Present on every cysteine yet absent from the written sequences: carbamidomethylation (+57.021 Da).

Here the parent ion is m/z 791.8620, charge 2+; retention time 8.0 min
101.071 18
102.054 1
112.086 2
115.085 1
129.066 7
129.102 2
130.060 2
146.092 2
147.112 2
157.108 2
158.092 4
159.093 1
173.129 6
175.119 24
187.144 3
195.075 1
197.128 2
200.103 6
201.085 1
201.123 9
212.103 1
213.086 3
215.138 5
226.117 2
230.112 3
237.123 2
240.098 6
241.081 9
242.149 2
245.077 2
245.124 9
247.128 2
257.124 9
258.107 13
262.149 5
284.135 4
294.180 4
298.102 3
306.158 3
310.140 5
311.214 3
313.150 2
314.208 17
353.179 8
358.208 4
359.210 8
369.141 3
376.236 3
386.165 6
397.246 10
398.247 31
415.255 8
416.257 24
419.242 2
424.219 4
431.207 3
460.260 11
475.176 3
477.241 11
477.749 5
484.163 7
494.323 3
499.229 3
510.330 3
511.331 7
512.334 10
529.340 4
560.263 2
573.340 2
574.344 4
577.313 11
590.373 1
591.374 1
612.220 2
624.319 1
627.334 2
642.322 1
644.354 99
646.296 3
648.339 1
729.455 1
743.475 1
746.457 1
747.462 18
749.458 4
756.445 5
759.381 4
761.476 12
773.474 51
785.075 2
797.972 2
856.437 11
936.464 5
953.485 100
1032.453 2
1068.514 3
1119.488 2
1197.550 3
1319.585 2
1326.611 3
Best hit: GAQEEDPPDPQLMR [0.99]
Intensity explained: 49%
Bonds covered: 11 of 13
Assigned peaks:
mz,ion
953.485,y8+
644.354,y5+
175.119,y1+
101.071,a2+
258.107,QE internal
856.437,y7+
477.241,y8++
257.124,b3+
129.066,b2+
386.165,b4+
200.103,AQ internal
240.098,b3-NH3+
310.140,DPP internal
936.464,y8-NH3+
158.092,y1-NH3+
759.381,y6+
1326.611,y11+
1068.514,y9+
1197.550,y10+
306.158,y2+
369.141,b4-NH3+
213.086,DP internal
230.112,QE-CO internal
245.077,ED internal
627.334,y5-NH3+
419.242,y3+
242.149,QL internal
226.117,PQ internal
112.086,immonium R-NH3
157.108,y1-H2O+
612.220,b6-H2O+
102.054,immonium E
648.339,PPDPQL internal

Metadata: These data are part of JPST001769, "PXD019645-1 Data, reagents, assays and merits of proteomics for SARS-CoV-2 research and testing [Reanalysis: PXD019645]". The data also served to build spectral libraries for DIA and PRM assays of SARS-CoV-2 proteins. Protease: trypsin. Spectra were acquired on Orbitrap Fusion Lumos.